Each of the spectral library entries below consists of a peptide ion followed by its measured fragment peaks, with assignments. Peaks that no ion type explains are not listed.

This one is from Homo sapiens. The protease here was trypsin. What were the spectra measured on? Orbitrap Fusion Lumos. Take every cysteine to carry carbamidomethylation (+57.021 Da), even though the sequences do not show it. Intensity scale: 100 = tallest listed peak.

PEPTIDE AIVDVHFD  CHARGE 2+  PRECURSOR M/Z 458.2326
110.071 15 imm. H
120.081 8 imm. F
157.134 100 a(2)
185.128 31 b(2)
185.165 8 internal-IV-28
209.139 3 internal-VH-28
213.159 3 internal-IV
237.135 16 internal-VH
257.139 3 internal-HF-28
281.113 3 y(2)
285.134 7 internal-HF
352.161 14 internal-DVH
384.202 4 internal-VHF
418.172 29 y(3)
451.230 24 internal-VDVH
499.230 5 y(4)-18
517.240 18 y(4)
632.268 17 y(5)
713.325 2 y(6)-18
731.336 39 y(6)
Confidence: high